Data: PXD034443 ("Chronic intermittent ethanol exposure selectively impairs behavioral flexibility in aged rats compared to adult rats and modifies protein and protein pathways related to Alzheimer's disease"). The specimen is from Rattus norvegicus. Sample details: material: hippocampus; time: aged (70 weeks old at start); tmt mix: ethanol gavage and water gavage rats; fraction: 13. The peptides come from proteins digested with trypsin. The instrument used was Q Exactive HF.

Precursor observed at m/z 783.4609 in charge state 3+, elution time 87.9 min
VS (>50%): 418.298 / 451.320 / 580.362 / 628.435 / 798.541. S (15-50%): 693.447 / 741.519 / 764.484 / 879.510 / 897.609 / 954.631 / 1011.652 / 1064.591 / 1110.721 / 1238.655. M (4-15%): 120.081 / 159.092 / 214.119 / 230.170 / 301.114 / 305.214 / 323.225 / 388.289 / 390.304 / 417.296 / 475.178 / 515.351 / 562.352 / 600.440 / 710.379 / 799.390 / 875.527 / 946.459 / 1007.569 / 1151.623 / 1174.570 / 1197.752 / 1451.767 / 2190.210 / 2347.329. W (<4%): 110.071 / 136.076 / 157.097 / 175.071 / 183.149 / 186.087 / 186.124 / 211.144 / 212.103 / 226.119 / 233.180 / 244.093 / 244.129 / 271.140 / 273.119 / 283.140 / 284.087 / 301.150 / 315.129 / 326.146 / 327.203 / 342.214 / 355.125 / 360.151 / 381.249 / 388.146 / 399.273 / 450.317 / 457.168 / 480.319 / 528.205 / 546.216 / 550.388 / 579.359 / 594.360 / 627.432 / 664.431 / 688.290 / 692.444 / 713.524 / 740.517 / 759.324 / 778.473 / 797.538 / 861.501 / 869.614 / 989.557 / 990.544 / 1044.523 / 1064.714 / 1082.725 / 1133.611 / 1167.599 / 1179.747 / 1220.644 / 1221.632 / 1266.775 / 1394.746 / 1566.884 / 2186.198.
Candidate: (+304.21)-IPIIGVGGVSSGQDALEK(+304.21) (0.99)
Chemical formula: C92[13C]14H180N22[15N]4O32; Calculated mass: 2347.3608 Da; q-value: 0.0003; Protein match: Dihydroorotate dehydrogenase (quinone), mitochondrial (Dhodh, Q63707); Residues: 327-344; Measured neutral mass: 2347.361 Da
Interpreted peaks:
- 157.097: int(GV)
- 175.071: int(SS)
- 183.149: int(PI-CO)
- 186.087: int(GQ)
- 211.144: int(PI)
- 214.119: int(GVG)
- 226.119: int(GVS-H2O)
- 244.093: int(QD)
- 244.129: int(GVS)
- 271.140: int(GVGG)
- 273.119: int(SGQ)
- 301.114: int(GQD)
- 301.150: int(GGVS)
- 305.214: whole tag
- 315.129: int(QDA)
- 327.203: int(IGVG)
- 360.151: int(SSGQ)
- 381.249: int(PIIG)
- 388.146: int(SGQD)
- 390.304: a(1)
- 418.298: b(1)
- 451.320: y(1)
- 480.319: int(PIIGV)
- 515.351: b(2)
- 562.352: y(2)-H2O
- 580.362: y(2)
- 600.440: a(3)
- 628.435: b(3)
- 693.447: y(3)
- 713.524: a(4)
- 741.519: b(4)
- 764.484: y(4)
- 798.541: b(5)
- 861.501: y(5)-H2O
- 869.614: a(6)
- 879.510: y(5)
- 897.609: b(6)
- 954.631: b(7)
- 989.557: y(6)-H2O
- 990.544: y(6)-NH3
- 1007.569: y(6)
- 1011.652: b(8)
- 1064.591: y(7)
- 1082.725: a(9)
- 1110.721: b(9)
- 1133.611: y(8)-H2O
- 1151.623: y(8)
- 1179.747: b(10)-H2O
- 1197.752: b(10)
- 1220.644: y(9)-H2O
- 1221.632: y(9)-NH3
- 1238.655: y(9)
- 1266.775: b(11)-H2O
- 1394.746: y(11)
- 1451.767: y(12)
- 1566.884: b(14)-H2O